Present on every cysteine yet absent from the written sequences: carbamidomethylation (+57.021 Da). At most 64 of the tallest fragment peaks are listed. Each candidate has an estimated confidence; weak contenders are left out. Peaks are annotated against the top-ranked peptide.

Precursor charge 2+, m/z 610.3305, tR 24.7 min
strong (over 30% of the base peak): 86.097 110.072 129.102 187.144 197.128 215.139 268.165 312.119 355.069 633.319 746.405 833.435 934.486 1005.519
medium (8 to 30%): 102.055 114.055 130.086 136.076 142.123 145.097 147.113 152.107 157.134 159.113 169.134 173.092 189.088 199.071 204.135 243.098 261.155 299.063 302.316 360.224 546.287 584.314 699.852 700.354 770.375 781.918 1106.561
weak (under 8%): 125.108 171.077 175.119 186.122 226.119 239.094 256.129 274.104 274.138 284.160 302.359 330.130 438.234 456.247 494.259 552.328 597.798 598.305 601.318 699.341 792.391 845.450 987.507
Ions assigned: 147.113 = y1 +K | 261.155 = y2 +N | 360.224 = y3 +V | 546.287 = y5 +GE | 633.319 = y6 +S | 746.405 = y7 +L | 833.435 = y8 +S | 934.486 = y9 +T | 1005.519 = y10 +A | 1106.561 = y11 +T | 215.139 = b2 +LT | 129.102 = y1-18 | 130.086 = y1-17 | 987.507 = y10-18 | 494.259 = y10-18(2+) | 197.128 = b2-18 | 268.165 = b3-18 | 456.247 = b5-18 | 187.144 = a2 | 601.318 = precursor-18(2+) | 145.097 = internal-TA-28 | 171.077 = internal-TS-18 | 173.092 = internal-TA | 189.088 = internal-TS | 256.129 = internal-TAT-18 | 274.104 = internal-SGE | 274.138 = internal-TAT | 86.097 = immonium L/I | 102.055 = immonium E
Matches:
- LTATSLSGEVNK | high
Theoretical neutral mass: 1218.6456 Da
Precursor mass error: +0.7 ppm
Explained intensity: 66%
Bonds covered: 10 of 11
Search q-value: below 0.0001
Residues whose order the peaks leave open: G8-E9

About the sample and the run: Species sampled: Giardia duodenalis assemblage B. Sample conditions: strain: WBC6; material: trophozoites; genotype: wild type (untransfected); medium: modified TYI-S-33. Protein digestion was performed with trypsin. Instrument: Q Exactive HF (fragmentation by HCD).